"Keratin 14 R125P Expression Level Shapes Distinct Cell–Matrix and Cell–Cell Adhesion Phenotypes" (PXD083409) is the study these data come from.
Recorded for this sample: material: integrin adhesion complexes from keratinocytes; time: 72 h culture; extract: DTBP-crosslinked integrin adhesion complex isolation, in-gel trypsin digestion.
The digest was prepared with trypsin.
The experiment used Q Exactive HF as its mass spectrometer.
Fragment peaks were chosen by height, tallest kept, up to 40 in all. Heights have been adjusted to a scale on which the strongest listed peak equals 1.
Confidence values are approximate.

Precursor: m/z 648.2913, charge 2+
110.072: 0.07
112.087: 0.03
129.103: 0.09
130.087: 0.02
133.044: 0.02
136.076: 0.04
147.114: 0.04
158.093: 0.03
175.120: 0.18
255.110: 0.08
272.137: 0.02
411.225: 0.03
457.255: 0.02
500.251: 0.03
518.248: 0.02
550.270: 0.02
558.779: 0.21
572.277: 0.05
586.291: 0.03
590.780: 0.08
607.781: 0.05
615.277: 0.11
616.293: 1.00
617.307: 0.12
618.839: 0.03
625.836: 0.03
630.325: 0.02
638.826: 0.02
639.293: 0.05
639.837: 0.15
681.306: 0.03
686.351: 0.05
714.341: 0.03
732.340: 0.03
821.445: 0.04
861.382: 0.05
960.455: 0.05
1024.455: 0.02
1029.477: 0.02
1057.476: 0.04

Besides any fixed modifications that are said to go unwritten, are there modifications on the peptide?
Yes. Modification list: oxidation on M7.

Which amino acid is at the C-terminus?
Arginine, symbol R.

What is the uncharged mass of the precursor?
Computed: 1294.568 Da. Method: (m/z − 1.00728) × 2.

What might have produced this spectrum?
DRVEDVM(ox)MER
Confidence in the match: 0.95

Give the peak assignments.
175.120  y1
681.306  y5
1024.455  y8
590.780  y9++
272.137  b2
500.251  b4
615.277  b5
714.341  b6
861.382  b7
158.093  y1-NH3
617.307  y5-CH4SO
732.340  y6-CH4SO
960.455  y8-CH4SO
558.779  y9-CH4SO++
255.110  b2-NH3
686.351  a6
616.293  precursor-CH4SO++
639.293  precursor-H2O++
112.087  R-NH3 immonium

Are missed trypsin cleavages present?
Total missed: 1 (after R2).

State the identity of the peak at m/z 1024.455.
The identity of the m/z 1024.455 peak is y8: the last 8 residues (VEDVMMER), charge 1+.

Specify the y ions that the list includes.
y1, y5, y8 and y9.